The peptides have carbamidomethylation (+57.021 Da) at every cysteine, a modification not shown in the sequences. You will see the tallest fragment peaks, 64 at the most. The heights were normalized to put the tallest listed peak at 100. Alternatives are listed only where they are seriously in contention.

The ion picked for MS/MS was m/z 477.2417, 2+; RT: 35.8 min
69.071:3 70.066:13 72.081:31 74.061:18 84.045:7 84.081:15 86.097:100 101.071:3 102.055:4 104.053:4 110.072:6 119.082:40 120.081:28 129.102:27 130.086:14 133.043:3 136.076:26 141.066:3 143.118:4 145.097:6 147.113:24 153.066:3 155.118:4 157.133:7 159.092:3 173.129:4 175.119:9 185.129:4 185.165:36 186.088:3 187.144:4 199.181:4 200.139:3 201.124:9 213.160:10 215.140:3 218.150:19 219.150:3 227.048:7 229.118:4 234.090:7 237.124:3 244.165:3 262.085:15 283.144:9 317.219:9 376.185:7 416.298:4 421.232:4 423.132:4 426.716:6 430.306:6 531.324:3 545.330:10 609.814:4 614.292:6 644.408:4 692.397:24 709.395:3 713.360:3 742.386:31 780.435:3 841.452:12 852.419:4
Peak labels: y1 = 147.113, y2 = 218.150, y3 = 317.219, y4 = 430.306, y5 = 545.330, y6 = 692.397, y7 = 852.419, y7^2 = 426.716, b2 = 262.085, y1-18 = 129.102, y1-17 = 130.086, y2-18 = 200.139, y2-17 = 201.124, a1 = 74.061, a2 = 234.090, int. IV-28 = 185.165, int. IV = 213.160, int. DI = 229.118, int. FDI = 376.185, int. CFD = 423.132, immonium V = 72.081, immonium K-17 = 84.081, immonium L/I = 86.097, immonium F = 120.081, immonium C(cam) = 133.043
Suggested sequence: TCFDIVAK
Probability correct: 0.99
Alternative assignments: n/a
Molecular formula: C42H68N10O13S
Error: +0.0 ppm
Backbone bonds with an ion: 7 of 7
Measured neutral mass: 952.469 Da
Cleavage: one end was not made by the enzyme
Order taken from the database: none

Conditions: The proteins were cleaved with trypsin.